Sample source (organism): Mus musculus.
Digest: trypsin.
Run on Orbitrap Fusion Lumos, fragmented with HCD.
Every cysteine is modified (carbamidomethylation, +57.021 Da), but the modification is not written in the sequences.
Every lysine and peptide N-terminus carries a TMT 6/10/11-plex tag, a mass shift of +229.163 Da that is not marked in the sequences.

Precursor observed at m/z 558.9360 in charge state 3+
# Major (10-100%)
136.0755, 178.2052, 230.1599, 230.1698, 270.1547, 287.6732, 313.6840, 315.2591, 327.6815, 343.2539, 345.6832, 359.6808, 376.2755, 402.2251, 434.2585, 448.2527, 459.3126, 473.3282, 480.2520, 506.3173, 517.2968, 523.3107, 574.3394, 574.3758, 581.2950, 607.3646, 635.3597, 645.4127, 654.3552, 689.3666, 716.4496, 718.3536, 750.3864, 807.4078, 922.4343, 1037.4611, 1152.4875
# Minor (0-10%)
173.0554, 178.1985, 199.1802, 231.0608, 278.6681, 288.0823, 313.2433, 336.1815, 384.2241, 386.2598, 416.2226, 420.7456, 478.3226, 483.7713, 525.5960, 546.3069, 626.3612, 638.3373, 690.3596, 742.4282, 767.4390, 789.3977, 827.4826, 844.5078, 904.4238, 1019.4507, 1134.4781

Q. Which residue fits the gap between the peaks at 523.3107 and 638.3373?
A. The step is 115.0266; aspartate (D) has residue mass 115.0269 and matches it.

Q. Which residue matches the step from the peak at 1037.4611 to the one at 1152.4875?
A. The spacing of 115.0264 matches aspartate (D), whose residue mass is 115.0269.

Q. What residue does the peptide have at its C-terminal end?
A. K, that is, lysine.

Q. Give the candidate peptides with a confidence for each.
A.
1. IYEDGDDDM[Oxidation]K 0.99

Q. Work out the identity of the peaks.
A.
376.2755  y1
230.1698  intact tag
506.3173  b2
343.2539  b1
635.3597  b3
750.3864  b4
459.3126  y2-64
922.4343  b6
807.4078  b5
315.2591  a1
523.3107  y2
574.3394  y3-64
607.3646  a3
136.0755  imm Y
1152.4875  b8
689.3666  y4-64
1037.4611  b7
904.4238  b6-18
1134.4781  b8-18
1019.4507  b7-18
173.0554  int. DG
638.3373  y3
231.0608  int. DD
478.3226  a2
789.3977  b5-18
288.0823  int. DGD

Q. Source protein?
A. Calcyclin-binding protein (Cacybp, Q9CXW3), residues 199 to 208.